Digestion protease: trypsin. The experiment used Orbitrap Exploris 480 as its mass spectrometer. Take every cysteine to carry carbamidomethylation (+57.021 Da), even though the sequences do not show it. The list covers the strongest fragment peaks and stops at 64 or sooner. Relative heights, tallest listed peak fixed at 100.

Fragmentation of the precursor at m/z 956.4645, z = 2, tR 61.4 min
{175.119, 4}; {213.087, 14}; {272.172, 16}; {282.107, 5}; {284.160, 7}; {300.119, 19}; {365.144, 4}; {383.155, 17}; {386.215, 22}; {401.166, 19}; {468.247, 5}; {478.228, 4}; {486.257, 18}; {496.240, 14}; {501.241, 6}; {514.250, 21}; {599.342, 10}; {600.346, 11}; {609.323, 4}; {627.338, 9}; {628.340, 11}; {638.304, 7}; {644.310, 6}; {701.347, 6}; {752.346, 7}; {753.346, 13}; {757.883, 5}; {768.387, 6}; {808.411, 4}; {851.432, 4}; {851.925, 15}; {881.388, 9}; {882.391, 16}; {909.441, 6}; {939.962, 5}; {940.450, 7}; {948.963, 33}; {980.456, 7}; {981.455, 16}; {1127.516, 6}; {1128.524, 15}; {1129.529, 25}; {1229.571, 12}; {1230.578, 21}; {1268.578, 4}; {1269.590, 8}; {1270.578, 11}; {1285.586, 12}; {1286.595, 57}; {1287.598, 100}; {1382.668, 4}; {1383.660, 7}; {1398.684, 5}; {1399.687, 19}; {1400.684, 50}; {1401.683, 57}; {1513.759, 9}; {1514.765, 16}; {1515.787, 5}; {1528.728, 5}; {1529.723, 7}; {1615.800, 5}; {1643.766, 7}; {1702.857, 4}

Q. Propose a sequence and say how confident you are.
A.
1. PDSTLLGTFVENHDNPR (prob. 99%)

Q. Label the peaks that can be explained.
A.
175.119  y1
272.172  y2
386.215  y3
501.241  y4
638.304  y5
752.346  y6
881.388  y7
980.456  y8
1127.516  y9
1285.586  y11
1398.684  y12
213.087  b2
300.119  b3
401.166  b4
514.250  b5
627.338  b6
1268.578  y11-17
282.107  b3-18
383.155  b4-18
496.240  b5-18
609.323  b6-18
486.257  a5
599.342  a6

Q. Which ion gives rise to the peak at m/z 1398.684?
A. m/z 1398.684 is labelled y12, which refers to the last 12 residues (LGTFVENHDNPR), charge 1+.

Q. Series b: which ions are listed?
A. b2, b3, b4, b5 and b6.